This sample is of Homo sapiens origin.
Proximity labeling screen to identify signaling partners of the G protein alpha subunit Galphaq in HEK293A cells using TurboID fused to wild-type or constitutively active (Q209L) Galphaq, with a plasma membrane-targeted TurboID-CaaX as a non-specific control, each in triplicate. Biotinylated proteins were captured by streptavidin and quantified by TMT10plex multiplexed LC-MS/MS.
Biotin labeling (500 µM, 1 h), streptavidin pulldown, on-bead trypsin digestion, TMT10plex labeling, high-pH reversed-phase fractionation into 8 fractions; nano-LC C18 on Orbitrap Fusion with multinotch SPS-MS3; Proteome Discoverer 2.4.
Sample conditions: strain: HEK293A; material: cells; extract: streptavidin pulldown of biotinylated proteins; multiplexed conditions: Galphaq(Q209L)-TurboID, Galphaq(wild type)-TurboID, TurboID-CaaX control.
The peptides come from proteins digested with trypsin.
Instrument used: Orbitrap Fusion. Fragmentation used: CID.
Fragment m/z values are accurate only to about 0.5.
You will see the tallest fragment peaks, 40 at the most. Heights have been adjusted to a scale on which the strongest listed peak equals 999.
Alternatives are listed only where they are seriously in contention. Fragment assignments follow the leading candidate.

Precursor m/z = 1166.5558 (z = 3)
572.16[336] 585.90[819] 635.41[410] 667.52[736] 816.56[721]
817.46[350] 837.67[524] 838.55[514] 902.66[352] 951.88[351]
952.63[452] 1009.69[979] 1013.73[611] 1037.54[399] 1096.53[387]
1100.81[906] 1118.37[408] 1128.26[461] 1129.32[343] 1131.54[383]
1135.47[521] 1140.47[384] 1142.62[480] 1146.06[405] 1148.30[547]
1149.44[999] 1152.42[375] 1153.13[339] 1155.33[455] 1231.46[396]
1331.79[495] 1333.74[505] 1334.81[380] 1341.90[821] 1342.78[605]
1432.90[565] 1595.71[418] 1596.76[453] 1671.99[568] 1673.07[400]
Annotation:
- y(5), 635.41
- y(9), 1037.54
- y(14), 1595.71
- y(22)++, 1341.90
- b(5), 816.56
- b(7)++ +C(cam)H(cam), 585.90
- b(8) +Y, 1333.74
- b(8)++, 667.52
- b(12)++, 902.66
- b(13)++ +V, 951.88
- b(18)++, 1231.46
- b(5) M+1, 817.46
- b(8) M+1, 1334.81
Best candidate: (tmtpro)-ALVLDC(cam)H(cam)YPEDEVGQEDEAESDIFSIR
Assignment confidence: 0.35